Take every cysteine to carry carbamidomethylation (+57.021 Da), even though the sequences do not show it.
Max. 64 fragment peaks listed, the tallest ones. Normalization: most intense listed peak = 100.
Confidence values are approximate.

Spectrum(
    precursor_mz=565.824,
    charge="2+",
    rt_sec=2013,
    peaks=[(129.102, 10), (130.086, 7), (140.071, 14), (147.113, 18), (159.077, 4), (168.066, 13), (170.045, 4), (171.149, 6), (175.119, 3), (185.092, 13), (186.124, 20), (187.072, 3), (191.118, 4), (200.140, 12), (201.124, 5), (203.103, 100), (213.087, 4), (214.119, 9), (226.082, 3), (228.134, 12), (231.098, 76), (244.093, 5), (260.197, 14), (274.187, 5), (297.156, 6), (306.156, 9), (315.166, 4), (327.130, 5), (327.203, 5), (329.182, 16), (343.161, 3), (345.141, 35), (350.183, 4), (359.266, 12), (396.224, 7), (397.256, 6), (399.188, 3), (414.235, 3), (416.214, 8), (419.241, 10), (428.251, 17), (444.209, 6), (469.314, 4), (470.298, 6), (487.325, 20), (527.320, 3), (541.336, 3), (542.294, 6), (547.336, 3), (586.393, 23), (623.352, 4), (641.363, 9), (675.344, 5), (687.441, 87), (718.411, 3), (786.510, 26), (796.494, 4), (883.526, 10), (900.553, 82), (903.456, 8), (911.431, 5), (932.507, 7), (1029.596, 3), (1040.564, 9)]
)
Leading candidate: TENVTVQVIK (almost certain)
Theoretical neutral mass: 1129.6343 Da | Share of listed intensity explained: 79% | Bonds covered: 9 of 9 | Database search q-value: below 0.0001 | From protein: Large ribosomal subunit protein uL10 (rplJ, A0AA86AJS8) | Species: Sulfurospirillum multivorans | Neutral mass: 1129.633 Da
Marked peaks:
* 147.113 = y1 +K
* 260.197 = y2 +I
* 359.266 = y3 +V
* 487.325 = y4 +Q
* 586.393 = y5 +V
* 687.441 = y6 +T
* 786.510 = y7 +V
* 900.553 = y8 +N
* 1029.596 = y9 +E
* 231.098 = b2 +TE
* 345.141 = b3 +N
* 444.209 = b4 +V
* 129.102 = y1-H2O
* 130.086 = y1-NH3
* 469.314 = y4-H2O
* 470.298 = y4-NH3
* 883.526 = y8-NH3
* 213.087 = b2-H2O
* 327.130 = b3-H2O
* 203.103 = a2
* 416.214 = a4
* 186.124 = internal NV-CO
* 200.140 = internal VQ-CO
* 201.124 = internal VT
* 214.119 = internal NV
* 226.082 = internal EN-H2O
* 228.134 = internal VQ
* 244.093 = internal EN
* 297.156 = internal NVT-H2O
* 315.166 = internal NVT
* 327.203 = internal VQV
* 329.182 = internal TVQ
* 343.161 = internal ENV
* 414.235 = internal NVTV
* 428.251 = internal VTVQ

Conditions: Species listed for the study: Sulfurospirillum multivorans and Sulfurospirillum cavolei NBRC 109482. Recorded for this sample: material: cells; extract: crude extract, short SDS gel cleanup. The protein sample was treated with trypsin for digestion. Measured on Orbitrap Fusion (HCD).